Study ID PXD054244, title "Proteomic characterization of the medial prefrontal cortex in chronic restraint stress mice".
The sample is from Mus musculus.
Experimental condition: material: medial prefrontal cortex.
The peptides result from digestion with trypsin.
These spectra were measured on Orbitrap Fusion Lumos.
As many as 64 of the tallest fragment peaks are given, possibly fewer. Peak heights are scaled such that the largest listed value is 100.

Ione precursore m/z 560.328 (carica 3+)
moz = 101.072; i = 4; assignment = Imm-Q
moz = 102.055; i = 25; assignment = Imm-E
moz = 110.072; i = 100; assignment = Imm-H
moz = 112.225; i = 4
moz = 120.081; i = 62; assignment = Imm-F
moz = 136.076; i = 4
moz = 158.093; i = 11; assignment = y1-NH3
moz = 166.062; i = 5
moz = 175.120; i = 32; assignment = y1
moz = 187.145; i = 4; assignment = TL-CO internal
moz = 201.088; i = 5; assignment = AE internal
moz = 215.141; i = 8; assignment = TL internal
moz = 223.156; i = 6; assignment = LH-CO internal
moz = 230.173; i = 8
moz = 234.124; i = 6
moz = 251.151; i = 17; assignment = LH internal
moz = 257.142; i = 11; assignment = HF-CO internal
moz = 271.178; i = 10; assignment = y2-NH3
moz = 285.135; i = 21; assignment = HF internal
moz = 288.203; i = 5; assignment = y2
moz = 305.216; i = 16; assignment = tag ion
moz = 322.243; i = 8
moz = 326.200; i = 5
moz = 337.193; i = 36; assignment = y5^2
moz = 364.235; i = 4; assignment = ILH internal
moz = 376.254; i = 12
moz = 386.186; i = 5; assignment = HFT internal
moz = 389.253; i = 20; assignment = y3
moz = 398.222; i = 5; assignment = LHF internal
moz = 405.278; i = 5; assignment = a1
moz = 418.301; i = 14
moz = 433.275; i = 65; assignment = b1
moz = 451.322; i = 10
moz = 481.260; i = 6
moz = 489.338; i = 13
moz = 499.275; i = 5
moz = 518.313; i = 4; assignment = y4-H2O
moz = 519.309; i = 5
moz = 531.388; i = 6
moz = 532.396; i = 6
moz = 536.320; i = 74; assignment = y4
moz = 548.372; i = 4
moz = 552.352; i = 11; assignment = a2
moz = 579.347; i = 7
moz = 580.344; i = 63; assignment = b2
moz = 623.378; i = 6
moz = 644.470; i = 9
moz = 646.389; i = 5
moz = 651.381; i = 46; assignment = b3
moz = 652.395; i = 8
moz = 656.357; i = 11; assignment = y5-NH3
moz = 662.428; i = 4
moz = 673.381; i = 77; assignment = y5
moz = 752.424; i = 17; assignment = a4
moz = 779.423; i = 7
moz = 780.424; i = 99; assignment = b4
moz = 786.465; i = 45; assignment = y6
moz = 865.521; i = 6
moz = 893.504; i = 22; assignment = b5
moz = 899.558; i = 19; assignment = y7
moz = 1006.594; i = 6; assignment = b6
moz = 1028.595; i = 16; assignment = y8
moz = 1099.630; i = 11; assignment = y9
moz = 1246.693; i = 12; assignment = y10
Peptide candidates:
#1 (tmtpro)-QFAEILHFTLR 0.99
Formula: C73[13C]7H124N18[15N]2O19; Monoisotopic mass: 1677.9527 Da; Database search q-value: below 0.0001; Source protein: CYFIP-related Rac1 interactor B (Cyrib, Q921M7); Protein positions: 131-141; Protein's organism: Mus musculus; Order not fixed by the main ion series: none